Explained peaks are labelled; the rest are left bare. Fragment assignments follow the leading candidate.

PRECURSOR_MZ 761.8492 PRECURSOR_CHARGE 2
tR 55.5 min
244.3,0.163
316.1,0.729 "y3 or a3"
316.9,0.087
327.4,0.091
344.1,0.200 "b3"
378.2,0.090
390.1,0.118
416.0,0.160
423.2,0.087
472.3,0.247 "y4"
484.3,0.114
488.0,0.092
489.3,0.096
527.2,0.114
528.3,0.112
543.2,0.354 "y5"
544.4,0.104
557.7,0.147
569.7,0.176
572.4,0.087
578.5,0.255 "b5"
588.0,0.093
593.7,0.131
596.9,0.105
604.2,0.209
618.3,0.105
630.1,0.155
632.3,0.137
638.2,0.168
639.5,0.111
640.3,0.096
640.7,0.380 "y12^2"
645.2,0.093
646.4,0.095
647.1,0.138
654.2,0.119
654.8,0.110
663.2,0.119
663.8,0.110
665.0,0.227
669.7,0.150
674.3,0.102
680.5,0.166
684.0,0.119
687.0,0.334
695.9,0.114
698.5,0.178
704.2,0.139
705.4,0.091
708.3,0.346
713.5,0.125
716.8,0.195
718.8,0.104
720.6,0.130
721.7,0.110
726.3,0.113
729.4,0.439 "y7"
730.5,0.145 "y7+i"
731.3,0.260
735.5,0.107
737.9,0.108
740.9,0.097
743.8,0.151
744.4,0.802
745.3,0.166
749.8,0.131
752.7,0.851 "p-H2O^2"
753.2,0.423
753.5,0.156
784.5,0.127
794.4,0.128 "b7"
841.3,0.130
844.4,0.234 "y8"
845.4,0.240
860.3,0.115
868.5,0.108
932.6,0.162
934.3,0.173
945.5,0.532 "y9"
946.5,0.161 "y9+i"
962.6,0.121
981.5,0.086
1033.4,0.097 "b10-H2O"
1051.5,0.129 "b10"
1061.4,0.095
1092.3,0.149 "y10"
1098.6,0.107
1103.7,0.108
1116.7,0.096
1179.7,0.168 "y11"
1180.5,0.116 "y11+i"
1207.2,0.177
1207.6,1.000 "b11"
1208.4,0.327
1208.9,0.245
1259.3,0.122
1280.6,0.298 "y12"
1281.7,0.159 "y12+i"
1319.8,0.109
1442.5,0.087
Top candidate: IETSFTDGEARPAE (0.99)
Molecular formula: C64H99N17O26
Calculated mass: 1521.6947 Da
Cleavages seen: 9 of 13
Protein match: EngB-type G domain-containing protein (AB1Y20_003872, A0AB34J897)
Order taken from the database: I1-E2, G8-E9, P12-E14

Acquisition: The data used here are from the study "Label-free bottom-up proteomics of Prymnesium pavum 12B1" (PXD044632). Sample origin: Prymnesium parvum. Sample details: strain: 12B1; material: lyophilized cell pellet; extract: tryptic peptides (urea/SDS lysate). Cleaved with trypsin. MS/MS on Orbitrap Fusion, fragmentation by CID. Fragment tolerance: 0.5 m/z.